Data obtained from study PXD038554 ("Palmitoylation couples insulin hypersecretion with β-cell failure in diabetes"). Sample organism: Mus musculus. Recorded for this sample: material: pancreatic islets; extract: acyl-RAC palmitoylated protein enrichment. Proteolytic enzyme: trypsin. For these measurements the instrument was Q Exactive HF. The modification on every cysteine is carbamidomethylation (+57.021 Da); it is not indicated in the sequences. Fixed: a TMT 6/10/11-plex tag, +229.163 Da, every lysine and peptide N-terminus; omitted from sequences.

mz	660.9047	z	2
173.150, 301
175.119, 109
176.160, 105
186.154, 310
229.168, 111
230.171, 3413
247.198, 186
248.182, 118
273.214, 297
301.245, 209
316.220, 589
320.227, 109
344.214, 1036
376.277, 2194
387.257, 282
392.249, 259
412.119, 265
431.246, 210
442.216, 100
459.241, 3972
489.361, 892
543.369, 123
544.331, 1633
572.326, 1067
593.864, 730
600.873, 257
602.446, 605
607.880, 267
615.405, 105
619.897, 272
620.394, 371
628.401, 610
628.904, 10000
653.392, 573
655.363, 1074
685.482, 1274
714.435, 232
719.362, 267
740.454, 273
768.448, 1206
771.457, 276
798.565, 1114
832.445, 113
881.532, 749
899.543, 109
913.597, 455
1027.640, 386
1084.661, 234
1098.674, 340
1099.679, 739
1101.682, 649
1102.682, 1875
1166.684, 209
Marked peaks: 230.171 is whole tag; 316.220 is a1; 344.214 is b1; 376.277 is y1; 431.246 is a2; 442.216 is b2-NH3; 459.241 is b2; 489.361 is y2; 544.331 is a3; 572.326 is b3; 602.446 is y3; 628.904 is precursor-CH4SO++; 655.363 is b4-CH4SO; 685.482 is y4-CH4SO; 719.362 is b4; 768.448 is b5-CH4SO; 798.565 is y5-CH4SO; 832.445 is b5; 881.532 is b6-CH4SO; 913.597 is y6-CH4SO
ID: NDIM(ox)LIK, fairly high / NDLM(ox)LIK, very low
Leucine and isoleucine cannot be told apart here.
Formula: C53[13C]8H107N11[15N]2O16S; Calculated monoisotopic mass: 1319.7889 Da; Precursor mass error: +4.5 ppm; Share of listed intensity explained: 74%; Bonds covered: 6 of 6